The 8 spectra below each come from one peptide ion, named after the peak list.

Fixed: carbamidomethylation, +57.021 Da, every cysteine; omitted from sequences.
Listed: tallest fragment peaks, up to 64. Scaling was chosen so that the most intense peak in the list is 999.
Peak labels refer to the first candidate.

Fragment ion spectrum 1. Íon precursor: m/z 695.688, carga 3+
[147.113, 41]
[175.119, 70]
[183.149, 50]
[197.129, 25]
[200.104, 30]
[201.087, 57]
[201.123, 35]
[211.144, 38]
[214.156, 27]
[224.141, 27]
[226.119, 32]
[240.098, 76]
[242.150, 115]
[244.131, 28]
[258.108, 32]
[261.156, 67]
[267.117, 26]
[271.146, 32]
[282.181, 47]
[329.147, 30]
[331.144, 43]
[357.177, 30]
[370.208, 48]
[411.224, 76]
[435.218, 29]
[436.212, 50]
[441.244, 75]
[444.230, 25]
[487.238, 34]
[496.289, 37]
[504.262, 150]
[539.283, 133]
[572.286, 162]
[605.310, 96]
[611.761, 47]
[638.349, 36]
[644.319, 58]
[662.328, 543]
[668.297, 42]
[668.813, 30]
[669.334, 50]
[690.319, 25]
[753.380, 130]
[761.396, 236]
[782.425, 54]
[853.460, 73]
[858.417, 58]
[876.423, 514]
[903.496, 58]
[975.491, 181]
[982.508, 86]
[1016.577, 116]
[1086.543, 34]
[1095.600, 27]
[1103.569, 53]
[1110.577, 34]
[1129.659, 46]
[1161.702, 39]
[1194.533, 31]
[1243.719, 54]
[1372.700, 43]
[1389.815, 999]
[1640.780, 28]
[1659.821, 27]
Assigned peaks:
m/z 662.328: y6
m/z 876.423: y8
m/z 761.396: y7
m/z 975.491: y9
m/z 572.286: b5
m/z 504.262: y4
m/z 539.283: int PLAEQ
m/z 242.150: b2
m/z 605.310: y5
m/z 982.508: b9
m/z 240.098: int EQ-H2O
m/z 411.224: int PLAE
m/z 441.244: b4
m/z 853.460: b8
m/z 175.119: y1
m/z 644.319: y6-H2O
m/z 858.417: y16^2
m/z 201.087: int AE
m/z 782.425: b7
m/z 669.334: b6
m/z 183.149: int PL-CO
m/z 370.208: b3
m/z 282.181: int PLA
m/z 331.144: int QAM
m/z 211.144: int PL
m/z 638.349: int PLAEQV
m/z 487.238: y4-NH3
m/z 1110.577: b10
m/z 258.108: int EQ
m/z 329.147: int AEQ
m/z 200.104: int QA
m/z 357.177: int EQV
m/z 214.156: a2
m/z 224.141: b2-H2O
Leading candidate: LQQAMPLAEQVDVGTPTMR, almost certain, 99%
PTMs: none
Monoisotopic mass: 2084.0394 Da
Share of listed intensity explained: 60%
Bonds covered: 15 of 18
Taxon: Nematostella vectensis
Residues whose order the peaks leave open: L1-Q2, P16-M18

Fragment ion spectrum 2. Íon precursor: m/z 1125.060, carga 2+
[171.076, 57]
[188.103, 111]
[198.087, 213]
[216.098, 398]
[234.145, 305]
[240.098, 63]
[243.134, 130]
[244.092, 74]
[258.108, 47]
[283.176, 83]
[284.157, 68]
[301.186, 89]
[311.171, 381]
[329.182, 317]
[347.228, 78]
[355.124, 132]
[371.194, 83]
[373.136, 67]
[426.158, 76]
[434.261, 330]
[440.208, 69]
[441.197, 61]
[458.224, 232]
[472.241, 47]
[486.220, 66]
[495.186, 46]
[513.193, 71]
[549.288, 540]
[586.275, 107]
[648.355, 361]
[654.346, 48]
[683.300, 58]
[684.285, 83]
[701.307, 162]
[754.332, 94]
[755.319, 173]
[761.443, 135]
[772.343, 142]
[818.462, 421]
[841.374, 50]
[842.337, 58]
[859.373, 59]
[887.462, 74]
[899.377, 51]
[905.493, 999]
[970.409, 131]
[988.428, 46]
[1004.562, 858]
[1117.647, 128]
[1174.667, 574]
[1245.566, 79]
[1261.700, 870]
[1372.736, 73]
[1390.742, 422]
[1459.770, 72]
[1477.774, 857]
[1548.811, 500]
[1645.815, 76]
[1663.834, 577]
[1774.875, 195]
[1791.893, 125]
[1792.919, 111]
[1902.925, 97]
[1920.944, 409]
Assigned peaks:
m/z 905.493: y9
m/z 1261.700: y13
m/z 1004.562: y10
m/z 1477.774: y15
m/z 1663.834: y17
m/z 1174.667: y12
m/z 549.288: y5
m/z 1548.811: y16
m/z 1390.742: y14
m/z 818.462: y8
m/z 1920.944: y19
m/z 216.098: b2
m/z 311.171: b3-H2O
m/z 648.355: y6
m/z 434.261: y4
m/z 329.182: b3
m/z 234.145: y2
m/z 458.224: b4
m/z 198.087: b2-H2O
m/z 1774.875: y18-NH3
m/z 755.319: b7-NH3
m/z 701.307: b6
m/z 772.343: b7
m/z 761.443: y7
m/z 355.124: int EQD-H2O
m/z 970.409: b9-H2O
m/z 243.134: int IE
m/z 1117.647: y11
m/z 1791.893: y18
m/z 188.103: a2
m/z 754.332: b7-H2O
m/z 301.186: a3
m/z 684.285: b6-NH3
m/z 371.194: int IEQ
m/z 1245.566: b12
m/z 347.228: y3
m/z 1645.815: y17-H2O
m/z 244.092: int QD
m/z 1372.736: y14-H2O
m/z 1459.770: y15-H2O
m/z 373.136: int EQD
m/z 486.220: int IEQD
m/z 240.098: int EQ-H2O
m/z 441.197: b4-NH3
m/z 859.373: b8
m/z 683.300: b6-H2O
m/z 841.374: b8-H2O
m/z 258.108: int EQ
m/z 472.241: int TIEQ
m/z 988.428: b9
Leading candidate: NTIEQDASESGIVSGLVDSISK, almost certain, 99%
PTMs: none
Monoisotopic mass: 2248.1071 Da
Share of listed intensity explained: 92%
Bonds covered: 19 of 21
Taxon: Nematostella vectensis
Residues whose order the peaks leave open: N1-T2, S21-K22

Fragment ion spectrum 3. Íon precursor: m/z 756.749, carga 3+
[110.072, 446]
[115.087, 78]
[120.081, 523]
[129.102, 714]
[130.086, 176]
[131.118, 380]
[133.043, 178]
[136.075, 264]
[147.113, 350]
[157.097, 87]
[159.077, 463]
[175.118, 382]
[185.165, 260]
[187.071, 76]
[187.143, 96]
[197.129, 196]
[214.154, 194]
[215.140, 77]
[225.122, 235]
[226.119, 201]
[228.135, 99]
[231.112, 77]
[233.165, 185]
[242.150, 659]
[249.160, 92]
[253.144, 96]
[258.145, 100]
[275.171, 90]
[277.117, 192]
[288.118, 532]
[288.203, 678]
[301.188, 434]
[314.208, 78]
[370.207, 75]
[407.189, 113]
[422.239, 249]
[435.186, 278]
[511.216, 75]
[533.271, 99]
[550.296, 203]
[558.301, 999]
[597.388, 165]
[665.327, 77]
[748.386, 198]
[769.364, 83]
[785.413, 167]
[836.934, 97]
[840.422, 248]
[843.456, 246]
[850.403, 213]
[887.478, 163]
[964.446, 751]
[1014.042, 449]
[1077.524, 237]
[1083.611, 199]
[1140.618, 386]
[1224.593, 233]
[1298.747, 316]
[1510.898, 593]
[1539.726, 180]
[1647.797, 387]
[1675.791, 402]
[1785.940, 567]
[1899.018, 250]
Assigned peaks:
m/z 288.203: y2
m/z 242.150: b2
m/z 1785.940: y15
m/z 1014.042: y17^2
m/z 175.118: y1
m/z 1899.018: y16
m/z 225.122: b2-NH3
m/z 214.154: a2
m/z 836.934: y14^2
m/z 314.208: int ILS
m/z 370.207: b3
Leading candidate: LQQILSVQREEDNKLADIR, highly likely, 90%
PTMs: none
Monoisotopic mass: 2267.2234 Da
Share of listed intensity explained: 21%
Bonds covered: 6 of 18
Taxon: Nematostella vectensis
Residues whose order the peaks leave open: L1-Q2, S6-D17

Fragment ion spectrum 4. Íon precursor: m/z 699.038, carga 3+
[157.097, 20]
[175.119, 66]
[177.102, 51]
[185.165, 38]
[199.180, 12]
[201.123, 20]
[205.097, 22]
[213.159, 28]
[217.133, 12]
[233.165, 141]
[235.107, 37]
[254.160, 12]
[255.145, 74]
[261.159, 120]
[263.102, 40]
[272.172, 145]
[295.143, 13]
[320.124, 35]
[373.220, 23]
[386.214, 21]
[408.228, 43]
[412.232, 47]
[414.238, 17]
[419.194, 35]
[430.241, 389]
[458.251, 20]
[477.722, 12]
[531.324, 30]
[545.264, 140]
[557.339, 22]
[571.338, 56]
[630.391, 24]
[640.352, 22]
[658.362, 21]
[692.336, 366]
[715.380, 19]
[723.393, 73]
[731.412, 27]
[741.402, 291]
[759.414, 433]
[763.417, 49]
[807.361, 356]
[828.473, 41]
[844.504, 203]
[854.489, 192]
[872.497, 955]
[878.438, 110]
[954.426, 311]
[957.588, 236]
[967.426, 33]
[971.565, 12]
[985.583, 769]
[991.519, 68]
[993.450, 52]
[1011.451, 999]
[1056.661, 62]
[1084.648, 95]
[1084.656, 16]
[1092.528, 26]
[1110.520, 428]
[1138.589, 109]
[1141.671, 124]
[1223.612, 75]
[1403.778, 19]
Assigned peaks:
m/z 1011.451: y9
m/z 872.497: b8
m/z 985.583: b9
m/z 759.414: b7
m/z 1110.520: y10
m/z 430.241: y4
m/z 692.336: y6
m/z 807.361: y7
m/z 954.426: y8
m/z 741.402: b7-H2O
m/z 957.588: a9
m/z 844.504: a8
m/z 854.489: b8-H2O
m/z 272.172: y2
m/z 545.264: y5
m/z 1141.671: b11
m/z 1084.648: b10
m/z 1223.612: y11
m/z 255.145: y2-NH3
m/z 175.119: y1
m/z 1056.661: a10
m/z 571.338: b5
m/z 993.450: y9-H2O
m/z 177.102: int FG-CO
m/z 412.232: y4-H2O
m/z 263.102: int FD
m/z 185.165: int IV-CO
m/z 235.107: int FD-CO
m/z 419.194: int VGFD
m/z 320.124: int GFD
m/z 213.159: int IV
m/z 373.220: y3
m/z 640.352: b6-H2O
m/z 205.097: int FG
m/z 658.362: b6
m/z 458.251: b4
m/z 157.097: int VG
m/z 201.123: int IS
m/z 1403.778: b13
m/z 254.160: b2
m/z 477.722: y8^2
Leading candidate: RPFGISTLIVGFDFDGTPR, almost certain, 99%
PTMs: none
Monoisotopic mass: 2094.0898 Da
Share of listed intensity explained: 88%
Bonds covered: 16 of 18
Taxon: Nematostella vectensis
Residues whose order the peaks leave open: R1-P2, F3-G4

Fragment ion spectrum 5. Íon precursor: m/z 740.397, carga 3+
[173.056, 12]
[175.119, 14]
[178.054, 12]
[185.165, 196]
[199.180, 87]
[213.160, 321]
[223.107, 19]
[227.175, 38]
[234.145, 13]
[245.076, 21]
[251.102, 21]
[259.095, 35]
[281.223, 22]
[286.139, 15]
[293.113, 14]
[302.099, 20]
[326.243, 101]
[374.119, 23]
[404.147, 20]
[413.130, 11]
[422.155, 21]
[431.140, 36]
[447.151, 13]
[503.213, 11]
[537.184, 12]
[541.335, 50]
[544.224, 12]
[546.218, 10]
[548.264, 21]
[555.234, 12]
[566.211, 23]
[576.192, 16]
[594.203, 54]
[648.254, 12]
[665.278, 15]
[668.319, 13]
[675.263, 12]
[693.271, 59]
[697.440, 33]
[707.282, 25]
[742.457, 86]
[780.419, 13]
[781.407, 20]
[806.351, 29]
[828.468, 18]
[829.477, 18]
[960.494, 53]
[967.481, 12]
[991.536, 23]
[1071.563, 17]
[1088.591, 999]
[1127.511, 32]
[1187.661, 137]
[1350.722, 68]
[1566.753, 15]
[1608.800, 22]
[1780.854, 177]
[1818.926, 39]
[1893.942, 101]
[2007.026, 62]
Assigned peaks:
m/z 1088.591: y9
m/z 213.160: b2
m/z 185.165: a2
m/z 1780.854: y15
m/z 1187.661: y10
m/z 326.243: b3
m/z 1893.942: y16
m/z 199.180: int LI-CO
m/z 1350.722: y11
m/z 2007.026: y17
m/z 541.335: y5
m/z 227.175: int LI
m/z 431.140: int GDEE
m/z 697.440: y6
m/z 991.536: y8
m/z 374.119: int DEE
m/z 1608.800: y13
m/z 245.076: int DE
m/z 548.264: int PYMR
m/z 422.155: int EEY
m/z 302.099: int GDE
m/z 404.147: int EEY-H2O
m/z 829.477: y7+i
m/z 828.468: y7
m/z 1071.563: y9-NH3
m/z 286.139: int IGD
m/z 293.113: int EY
m/z 234.145: y2
m/z 173.056: int GD
m/z 537.184: int DEEY
Leading candidate: VLIIGDEEYVPYMRPPLSK, almost certain, 99%
PTMs: none
Monoisotopic mass: 2218.1708 Da
Share of listed intensity explained: 79%
Bonds covered: 12 of 18
Taxon: Nematostella vectensis
Residues whose order the peaks leave open: V1-L2, G5-D6, P15-L17, S18-K19

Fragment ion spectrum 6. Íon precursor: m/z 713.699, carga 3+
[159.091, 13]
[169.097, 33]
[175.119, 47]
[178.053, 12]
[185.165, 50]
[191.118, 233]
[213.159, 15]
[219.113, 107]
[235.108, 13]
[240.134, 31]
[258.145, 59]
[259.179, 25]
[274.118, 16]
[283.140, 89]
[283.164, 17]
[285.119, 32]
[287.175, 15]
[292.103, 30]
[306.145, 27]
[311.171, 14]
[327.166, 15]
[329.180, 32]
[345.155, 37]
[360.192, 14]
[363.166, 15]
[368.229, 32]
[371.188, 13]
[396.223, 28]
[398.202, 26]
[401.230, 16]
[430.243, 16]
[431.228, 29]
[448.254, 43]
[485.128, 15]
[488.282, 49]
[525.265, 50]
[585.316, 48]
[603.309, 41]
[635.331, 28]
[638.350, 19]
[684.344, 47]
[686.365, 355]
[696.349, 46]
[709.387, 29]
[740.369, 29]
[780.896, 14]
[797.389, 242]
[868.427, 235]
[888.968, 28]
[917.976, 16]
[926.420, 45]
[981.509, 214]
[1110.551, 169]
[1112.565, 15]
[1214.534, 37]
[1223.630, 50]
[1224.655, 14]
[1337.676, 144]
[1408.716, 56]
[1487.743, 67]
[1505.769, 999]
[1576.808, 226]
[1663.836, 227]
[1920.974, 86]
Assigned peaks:
m/z 1505.769: y14
m/z 797.389: y7
m/z 868.427: y8
m/z 191.118: a2
m/z 1663.836: y16
m/z 1576.808: y15
m/z 981.509: y9
m/z 1110.551: y10
m/z 1337.676: y12
m/z 219.113: b2
m/z 283.140: int PAN
m/z 1920.974: y19
m/z 258.145: int SGL
m/z 1408.716: y13
m/z 525.265: int PANLE
m/z 1223.630: y11
m/z 488.282: y4
m/z 175.119: y1
m/z 696.349: y13-NH3^2
m/z 603.309: y5
m/z 345.155: b4-H2O
m/z 169.097: int AP
m/z 329.180: int GLSA
m/z 240.134: int APA
m/z 740.369: y6
m/z 888.968: y17^2
m/z 396.223: int PANL
m/z 306.145: b3
m/z 638.350: int PANLEL
m/z 363.166: b4
m/z 327.166: int SAPA
m/z 235.108: int FS
Leading candidate: AFSGLSAPANLELAGHDELAR, almost certain, 99%
PTMs: none
Monoisotopic mass: 2138.0756 Da
Share of listed intensity explained: 76%
Bonds covered: 17 of 20
Taxon: Nematostella vectensis
Residues whose order the peaks leave open: A1-F2, E18-A20

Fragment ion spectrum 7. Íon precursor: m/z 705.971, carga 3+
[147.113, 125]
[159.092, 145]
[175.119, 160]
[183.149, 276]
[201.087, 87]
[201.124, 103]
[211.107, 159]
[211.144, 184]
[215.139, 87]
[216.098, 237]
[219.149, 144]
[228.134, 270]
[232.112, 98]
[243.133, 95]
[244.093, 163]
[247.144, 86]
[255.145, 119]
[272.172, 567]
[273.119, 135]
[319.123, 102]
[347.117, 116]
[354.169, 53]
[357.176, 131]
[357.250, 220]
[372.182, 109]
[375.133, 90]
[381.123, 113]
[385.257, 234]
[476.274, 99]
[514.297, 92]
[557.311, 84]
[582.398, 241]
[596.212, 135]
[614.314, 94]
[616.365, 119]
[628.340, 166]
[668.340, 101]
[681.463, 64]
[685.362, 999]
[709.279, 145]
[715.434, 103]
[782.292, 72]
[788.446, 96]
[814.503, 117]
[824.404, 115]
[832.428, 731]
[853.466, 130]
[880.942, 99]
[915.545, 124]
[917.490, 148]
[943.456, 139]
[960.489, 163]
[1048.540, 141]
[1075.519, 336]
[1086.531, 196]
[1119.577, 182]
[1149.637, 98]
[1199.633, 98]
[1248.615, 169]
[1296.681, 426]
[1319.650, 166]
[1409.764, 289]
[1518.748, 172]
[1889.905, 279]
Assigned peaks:
m/z 685.362: y6
m/z 832.428: y7
m/z 272.172: y2
m/z 1075.519: y9
m/z 216.098: b2
m/z 385.257: y3
m/z 628.340: y5
m/z 960.489: y8
m/z 175.119: y1
m/z 159.092: imm. W
m/z 943.456: y8-NH3
m/z 596.212: b5
m/z 273.119: b3
m/z 357.176: int NEI
m/z 255.145: y2-NH3
m/z 381.123: int GYC
m/z 668.340: y6-NH3
m/z 514.297: y4
m/z 375.133: int CVD
m/z 782.292: b6
Leading candidate: SQGYCWCVDQFGNEIPR, almost certain, 99%
PTMs: only the fixed ones
Monoisotopic mass: 2114.8938 Da
Share of listed intensity explained: 43%
Bonds covered: 13 of 16
Taxon: Nematostella vectensis
Residues whose order the peaks leave open: S1-Q2, Y4-C5, C7-V8

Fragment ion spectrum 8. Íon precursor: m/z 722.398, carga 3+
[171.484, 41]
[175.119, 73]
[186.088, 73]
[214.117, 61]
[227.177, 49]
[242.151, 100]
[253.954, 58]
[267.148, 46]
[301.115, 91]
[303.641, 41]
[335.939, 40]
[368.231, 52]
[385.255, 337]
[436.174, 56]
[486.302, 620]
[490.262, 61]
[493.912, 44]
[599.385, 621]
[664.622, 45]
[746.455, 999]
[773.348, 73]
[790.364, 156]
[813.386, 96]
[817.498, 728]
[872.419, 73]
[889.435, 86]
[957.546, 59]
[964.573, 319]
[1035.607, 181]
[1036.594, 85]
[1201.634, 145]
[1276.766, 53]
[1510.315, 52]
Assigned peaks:
m/z 746.455: y6
m/z 817.498: y7
m/z 599.385: y5
m/z 486.302: y4
m/z 385.255: y3
m/z 964.573: y8
m/z 1035.607: y9
m/z 790.364: b7
m/z 1201.634: b11
m/z 242.151: int LQ
m/z 301.115: b3
m/z 889.435: b8
m/z 186.088: b2
m/z 175.119: y1
m/z 872.419: b8-NH3
m/z 773.348: b7-NH3
m/z 214.117: int NV
m/z 1276.766: y11
m/z 368.231: y3-NH3
Leading candidate: ANDYLNVVLQAFAFITPIR, almost certain, 99%
PTMs: none
Monoisotopic mass: 2164.1681 Da
Share of listed intensity explained: 86%
Bonds covered: 12 of 18
Taxon: Nematostella vectensis
Residues whose order the peaks leave open: A1-N2, Y4-V7, L9-Q10, P17-I18

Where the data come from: Species of origin: Nematostella vectensis. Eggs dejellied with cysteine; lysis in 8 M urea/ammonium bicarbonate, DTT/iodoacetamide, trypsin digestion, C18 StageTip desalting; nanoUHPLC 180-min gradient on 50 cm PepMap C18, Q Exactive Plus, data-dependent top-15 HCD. Digestion: trypsin. These are deconvoluted peaks, so an ion of higher charge, the precursor included, can appear at its 1+ m/z.